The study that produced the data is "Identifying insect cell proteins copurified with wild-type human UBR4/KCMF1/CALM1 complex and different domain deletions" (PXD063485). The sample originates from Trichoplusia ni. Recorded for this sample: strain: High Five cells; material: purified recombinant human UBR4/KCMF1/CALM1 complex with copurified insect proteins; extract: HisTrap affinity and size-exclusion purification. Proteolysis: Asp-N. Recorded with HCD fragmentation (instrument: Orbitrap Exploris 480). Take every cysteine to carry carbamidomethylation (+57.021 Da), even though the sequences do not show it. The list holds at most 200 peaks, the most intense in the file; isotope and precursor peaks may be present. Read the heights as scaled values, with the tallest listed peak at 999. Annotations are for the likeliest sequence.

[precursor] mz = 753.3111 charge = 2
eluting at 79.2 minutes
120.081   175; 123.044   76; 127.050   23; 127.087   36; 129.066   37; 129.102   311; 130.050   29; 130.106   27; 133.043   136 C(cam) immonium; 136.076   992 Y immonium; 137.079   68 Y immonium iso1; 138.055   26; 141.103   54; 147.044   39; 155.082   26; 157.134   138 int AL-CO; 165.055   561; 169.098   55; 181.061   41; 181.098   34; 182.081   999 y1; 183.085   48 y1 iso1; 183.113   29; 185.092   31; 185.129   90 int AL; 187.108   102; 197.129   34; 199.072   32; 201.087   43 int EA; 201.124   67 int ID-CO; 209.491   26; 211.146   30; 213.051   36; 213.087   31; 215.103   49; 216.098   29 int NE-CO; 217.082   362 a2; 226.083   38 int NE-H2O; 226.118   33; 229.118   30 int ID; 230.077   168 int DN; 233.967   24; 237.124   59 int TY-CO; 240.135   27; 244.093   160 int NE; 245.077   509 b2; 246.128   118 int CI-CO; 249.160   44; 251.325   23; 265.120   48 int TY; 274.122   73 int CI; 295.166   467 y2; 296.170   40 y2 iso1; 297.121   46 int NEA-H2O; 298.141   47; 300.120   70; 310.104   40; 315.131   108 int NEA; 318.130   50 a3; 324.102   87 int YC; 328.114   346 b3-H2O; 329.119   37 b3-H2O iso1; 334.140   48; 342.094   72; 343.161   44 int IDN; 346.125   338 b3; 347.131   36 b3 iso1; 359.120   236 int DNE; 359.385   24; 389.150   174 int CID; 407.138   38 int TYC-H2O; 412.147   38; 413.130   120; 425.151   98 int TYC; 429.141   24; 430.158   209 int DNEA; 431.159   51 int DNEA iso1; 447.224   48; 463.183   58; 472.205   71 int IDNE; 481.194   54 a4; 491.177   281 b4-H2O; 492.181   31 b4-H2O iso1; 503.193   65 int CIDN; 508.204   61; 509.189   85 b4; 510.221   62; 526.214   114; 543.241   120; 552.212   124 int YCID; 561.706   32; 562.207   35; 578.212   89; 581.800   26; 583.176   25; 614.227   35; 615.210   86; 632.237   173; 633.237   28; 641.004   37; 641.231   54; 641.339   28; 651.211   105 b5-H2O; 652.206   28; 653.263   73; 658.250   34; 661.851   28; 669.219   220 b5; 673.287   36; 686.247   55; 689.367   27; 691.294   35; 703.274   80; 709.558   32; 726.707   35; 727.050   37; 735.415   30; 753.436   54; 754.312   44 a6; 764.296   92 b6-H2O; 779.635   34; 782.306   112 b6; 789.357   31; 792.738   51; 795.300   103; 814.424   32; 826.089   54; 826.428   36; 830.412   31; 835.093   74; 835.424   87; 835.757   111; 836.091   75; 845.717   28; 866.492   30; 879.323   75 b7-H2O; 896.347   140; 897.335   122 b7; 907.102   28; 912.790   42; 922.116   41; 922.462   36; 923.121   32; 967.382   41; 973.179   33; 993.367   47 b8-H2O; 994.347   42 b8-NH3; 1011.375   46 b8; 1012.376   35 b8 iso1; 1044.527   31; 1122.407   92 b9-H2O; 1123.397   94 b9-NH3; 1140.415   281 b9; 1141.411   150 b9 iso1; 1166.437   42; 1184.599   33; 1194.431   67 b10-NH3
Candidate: DETYCIDNEALY - firm, 99%
Mods: only the fixed ones | Precursor error: +3.2 ppm | Intensity explained: 62% | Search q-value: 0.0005 | Residues the ladder does not order: D1-E2